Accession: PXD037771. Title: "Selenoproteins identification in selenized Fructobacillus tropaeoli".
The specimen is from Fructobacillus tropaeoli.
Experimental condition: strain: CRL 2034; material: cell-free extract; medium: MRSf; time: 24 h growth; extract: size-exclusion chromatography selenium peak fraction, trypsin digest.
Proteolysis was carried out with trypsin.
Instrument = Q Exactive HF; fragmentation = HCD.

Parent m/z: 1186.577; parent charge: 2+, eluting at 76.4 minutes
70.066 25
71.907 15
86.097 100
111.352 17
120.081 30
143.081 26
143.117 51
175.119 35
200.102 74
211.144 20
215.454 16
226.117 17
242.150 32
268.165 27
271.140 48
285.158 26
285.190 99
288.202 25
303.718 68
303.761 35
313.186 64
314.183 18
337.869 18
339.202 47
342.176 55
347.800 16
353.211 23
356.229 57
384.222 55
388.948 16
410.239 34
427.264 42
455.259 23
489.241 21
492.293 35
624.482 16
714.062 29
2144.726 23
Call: AAGIAAFDTVFTNLDDEEGFIR
Confidence: probable
Next best: none
PTMs: none | Formula: C106H158N26O36 | Calculated monoisotopic mass: 2371.1332 Da | Protein: Citrate lyase subunit beta (FTRO_0012050, A0A3F3H7S4) | Protein's organism: Fructobacillus tropaeoli | Residues whose order the peaks leave open: F7-E18, G19-F20
Matched peaks:
70.066 25 ?
71.907 15 ?
86.097 100 L/I immonium
111.352 17 ?
120.081 30 F immonium
143.081 26 b2
143.117 51 ?
175.119 35 y1
200.102 74 b3
211.144 20 ?
215.454 16 ?
226.117 17 ?
242.150 32 internal AGI
268.165 27 ?
271.140 48 ?
285.158 26 ?
285.190 99 a4
288.202 25 y2
303.718 68 ?
303.761 35 ?
313.186 64 b4
314.183 18 ?
337.869 18 ?
339.202 47 ?
342.176 55 ?
347.800 16 ?
353.211 23 ?
356.229 57 a5
384.222 55 b5
388.948 16 ?
410.239 34 ?
427.264 42 a6
455.259 23 b6
489.241 21 ?
492.293 35 y4
624.482 16 ?
714.062 29 ?
2144.726 23 ?